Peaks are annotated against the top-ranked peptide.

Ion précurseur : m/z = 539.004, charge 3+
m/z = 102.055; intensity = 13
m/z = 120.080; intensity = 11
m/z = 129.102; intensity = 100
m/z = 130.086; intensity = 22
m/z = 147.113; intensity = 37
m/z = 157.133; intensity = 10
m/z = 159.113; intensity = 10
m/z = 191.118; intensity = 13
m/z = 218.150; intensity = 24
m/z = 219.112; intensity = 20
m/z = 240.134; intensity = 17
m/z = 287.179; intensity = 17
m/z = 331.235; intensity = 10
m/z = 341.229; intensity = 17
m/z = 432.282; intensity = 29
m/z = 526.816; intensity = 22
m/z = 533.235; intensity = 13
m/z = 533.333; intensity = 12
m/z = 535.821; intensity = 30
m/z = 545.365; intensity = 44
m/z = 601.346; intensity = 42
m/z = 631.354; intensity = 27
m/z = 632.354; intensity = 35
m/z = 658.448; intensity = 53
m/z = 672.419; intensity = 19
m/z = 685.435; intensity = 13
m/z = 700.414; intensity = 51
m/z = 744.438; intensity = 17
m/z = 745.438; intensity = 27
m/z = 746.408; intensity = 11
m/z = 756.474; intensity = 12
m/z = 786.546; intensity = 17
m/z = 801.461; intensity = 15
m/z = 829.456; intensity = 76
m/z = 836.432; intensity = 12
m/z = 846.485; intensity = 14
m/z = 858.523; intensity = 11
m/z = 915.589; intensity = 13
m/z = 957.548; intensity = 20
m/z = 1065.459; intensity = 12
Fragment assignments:
- 147.113: y(1)
- 218.150: y(2)
- 331.235: y(3)
- 432.282: y(4)
- 545.365: y(5)
- 658.448: y(6)
- 786.546: y(7)
- 915.589: y(8)
- 341.229: b(3)
- 601.346: b(5)
- 700.414: b(6)
- 829.456: b(7)
- 957.548: b(8)
- 535.821: b(9)++
- 129.102: y(1)-H2O
- 130.086: y(1)-NH3
- 526.816: b(9)-H2O++
- 157.133: a(2)
- 672.419: a(6)
- 801.461: a(7)
- 102.055: E immonium
Top candidate: ALRPYVEKLITLAK, probability 99%
PTMs: none
Formula: C76H131N19O19
Theoretical neutral mass: 1613.9869 Da
Share of listed intensity explained: 69%
Bonds covered: 10 of 13
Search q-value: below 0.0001
Protein's organism: Akkermansia muciniphila
Measured neutral mass: 1613.990 Da

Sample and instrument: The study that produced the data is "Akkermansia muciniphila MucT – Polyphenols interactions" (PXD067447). The sample material stems from Akkermansia muciniphila ATCC BAA-835. The peptides come from proteins digested with trypsin. Spectra were recorded on Orbitrap Exploris 480 using HCD fragmentation.